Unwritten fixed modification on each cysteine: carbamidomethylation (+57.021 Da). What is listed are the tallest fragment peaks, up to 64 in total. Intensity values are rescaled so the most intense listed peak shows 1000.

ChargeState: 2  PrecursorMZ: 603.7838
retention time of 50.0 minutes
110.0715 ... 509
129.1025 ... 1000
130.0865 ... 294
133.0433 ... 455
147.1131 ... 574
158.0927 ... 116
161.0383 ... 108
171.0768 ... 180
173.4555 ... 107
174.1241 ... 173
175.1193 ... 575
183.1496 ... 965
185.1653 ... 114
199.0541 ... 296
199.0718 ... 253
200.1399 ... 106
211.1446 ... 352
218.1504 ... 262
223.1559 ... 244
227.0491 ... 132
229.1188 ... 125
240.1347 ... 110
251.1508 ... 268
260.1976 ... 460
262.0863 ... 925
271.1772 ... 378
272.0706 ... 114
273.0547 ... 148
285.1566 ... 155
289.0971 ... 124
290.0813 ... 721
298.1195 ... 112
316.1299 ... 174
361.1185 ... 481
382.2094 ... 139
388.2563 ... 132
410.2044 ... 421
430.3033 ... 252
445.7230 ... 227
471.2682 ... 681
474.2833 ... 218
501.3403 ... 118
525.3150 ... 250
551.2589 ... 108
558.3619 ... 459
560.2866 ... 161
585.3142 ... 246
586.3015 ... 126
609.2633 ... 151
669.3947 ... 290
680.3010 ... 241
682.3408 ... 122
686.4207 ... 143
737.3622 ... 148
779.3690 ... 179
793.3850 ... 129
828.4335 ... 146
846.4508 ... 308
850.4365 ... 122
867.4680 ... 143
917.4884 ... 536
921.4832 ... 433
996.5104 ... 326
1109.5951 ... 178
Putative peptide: CEACQGAGILK
Assignment confidence: confident
PTMs: only the fixed ones | Error: -0.2 ppm | Measured neutral mass: 1205.553 Da | Order not shown by the fragments: C1-E2, G8-I9
Peak identities: 147.1131 = y1+, 260.1976 = y2+, 430.3033 = y4+, 501.3403 = y5+, 558.3619 = y6+, 686.4207 = y7+, 846.4508 = y8+, 917.4884 = y9+, 290.0813 = b2+, 361.1185 = b3+, 129.1025 = y1-H2O+, 130.0865 = y1-NH3+, 669.3947 = y7-NH3+, 272.0706 = b2-H2O+, 133.0433 = a1+, 262.0863 = a2+

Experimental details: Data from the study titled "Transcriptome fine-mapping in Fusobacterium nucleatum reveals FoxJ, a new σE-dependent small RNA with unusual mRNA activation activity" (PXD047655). Derived from Fusobacterium nucleatum subsp. nucleatum ATCC 23726. Sample conditions: strain: ATCC 23726; material: cells; genome: NZ_CP028109.1. Peptides were generated by digestion with trypsin. Fragmentation was carried out by HCD, with Orbitrap Fusion as the instrument.